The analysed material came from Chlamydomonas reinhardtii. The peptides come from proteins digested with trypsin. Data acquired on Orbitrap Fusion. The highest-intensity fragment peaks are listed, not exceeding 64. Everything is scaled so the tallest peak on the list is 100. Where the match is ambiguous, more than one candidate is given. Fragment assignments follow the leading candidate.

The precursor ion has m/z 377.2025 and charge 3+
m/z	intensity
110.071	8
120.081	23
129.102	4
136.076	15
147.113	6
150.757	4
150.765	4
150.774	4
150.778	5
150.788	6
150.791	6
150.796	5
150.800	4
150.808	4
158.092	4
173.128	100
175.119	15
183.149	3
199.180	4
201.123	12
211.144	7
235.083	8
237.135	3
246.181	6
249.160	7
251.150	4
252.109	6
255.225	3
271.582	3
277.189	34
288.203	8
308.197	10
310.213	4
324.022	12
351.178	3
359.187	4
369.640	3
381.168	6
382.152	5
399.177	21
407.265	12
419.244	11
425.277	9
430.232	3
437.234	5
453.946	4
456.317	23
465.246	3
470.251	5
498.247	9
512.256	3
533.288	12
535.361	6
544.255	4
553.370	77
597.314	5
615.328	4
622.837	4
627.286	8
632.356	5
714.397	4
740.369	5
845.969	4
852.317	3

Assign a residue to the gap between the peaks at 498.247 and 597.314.
The distance between the peaks is 99.067, which fits the residue mass of valine (V), 99.068.

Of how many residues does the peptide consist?
Peptide length = 9 residues.

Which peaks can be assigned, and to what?
175.12 = y1 +R, 288.20 = y2 +I, 419.24 = y3 +M, 533.29 = y4 +N, 632.36 = y5 +V, 399.18 = b3 +FNH, 498.25 = b4 +V, 597.31 = b5 +V, 158.09 = y1-NH3, 615.33 = y5-NH3, 714.40 = y6-NH3, 381.17 = b3-H2O, 382.15 = b3-NH3, 470.25 = a4, 351.18 = int. NHV, 110.07 = immonium H, 120.08 = immonium F

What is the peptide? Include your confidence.
1. FNHVVNMIR [secure]

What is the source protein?
Alpha-1,4 glucan phosphorylase (CHLRE_12g552200v5, A8IYK1), residues 903 to 911 (shared; other genes: 1).

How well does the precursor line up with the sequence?
Taking 377.2027 as the calculated m/z, the error equals -0.5 ppm.

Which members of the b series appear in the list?
b3, b4 and b5.

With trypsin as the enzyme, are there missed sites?
Count: 0.